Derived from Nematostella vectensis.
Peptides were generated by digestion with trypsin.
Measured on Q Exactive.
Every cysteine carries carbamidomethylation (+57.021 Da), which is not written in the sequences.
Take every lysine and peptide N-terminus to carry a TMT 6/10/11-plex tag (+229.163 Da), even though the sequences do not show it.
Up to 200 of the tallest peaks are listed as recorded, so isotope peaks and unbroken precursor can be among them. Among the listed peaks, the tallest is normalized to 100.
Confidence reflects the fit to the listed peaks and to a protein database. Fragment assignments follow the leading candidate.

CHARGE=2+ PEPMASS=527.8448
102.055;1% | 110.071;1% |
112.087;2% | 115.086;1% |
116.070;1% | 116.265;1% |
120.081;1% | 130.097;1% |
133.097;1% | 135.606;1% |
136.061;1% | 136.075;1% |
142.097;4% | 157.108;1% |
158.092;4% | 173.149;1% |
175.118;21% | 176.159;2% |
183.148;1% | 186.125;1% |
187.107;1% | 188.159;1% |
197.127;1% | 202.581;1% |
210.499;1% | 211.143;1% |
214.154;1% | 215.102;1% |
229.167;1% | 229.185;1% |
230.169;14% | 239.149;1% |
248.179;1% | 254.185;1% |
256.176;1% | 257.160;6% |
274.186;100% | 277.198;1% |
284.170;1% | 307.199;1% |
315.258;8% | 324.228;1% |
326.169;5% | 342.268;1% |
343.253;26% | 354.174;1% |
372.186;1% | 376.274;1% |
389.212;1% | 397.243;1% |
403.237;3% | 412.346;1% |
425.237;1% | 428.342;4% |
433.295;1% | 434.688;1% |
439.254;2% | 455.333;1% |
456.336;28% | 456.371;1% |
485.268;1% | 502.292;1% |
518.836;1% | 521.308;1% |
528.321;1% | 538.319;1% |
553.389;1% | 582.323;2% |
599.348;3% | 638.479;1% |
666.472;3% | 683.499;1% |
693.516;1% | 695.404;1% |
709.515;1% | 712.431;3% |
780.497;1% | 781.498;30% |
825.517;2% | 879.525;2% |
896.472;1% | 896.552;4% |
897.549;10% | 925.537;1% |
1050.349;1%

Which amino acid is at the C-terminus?
Arginine (R).

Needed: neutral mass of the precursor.
Neutral mass: 1053.675 Da; formula: (m/z − 1.00728) × 2.

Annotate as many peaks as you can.
175.118 y1 +R; 274.186 y2 +V; 389.212 y3 +D; 502.292 y4 +L; 599.348 y5 +P; 712.431 y6 +L; 343.253 b1 +L; 456.336 b2 +L; 553.389 b3 +P; 666.472 b4 +L; 781.498 b5 +D; 157.108 y1-18; 158.092 y1-17; 256.176 y2-18; 257.160 y2-17; 372.186 y3-17; 485.268 y4-17; 582.323 y5-17; 695.404 y6-17; 315.258 a1; 428.342 a2; 638.479 a4; 518.836 precursor-18(2+); 183.148 internal LP-28; 187.107 internal DV-28; 211.143 internal LP; 215.102 internal DV; 324.228 internal LPL; 326.169 internal PLD; 425.237 internal PLDV; 439.254 internal LPLD; 112.087 R-17 immonium; 230.169 whole tag

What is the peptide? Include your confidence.
LLPLDVR
Est. probability: 0.99

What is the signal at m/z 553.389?
The ion b3 accounts for m/z 553.389: the first 3 residues (LLP), charge 1+.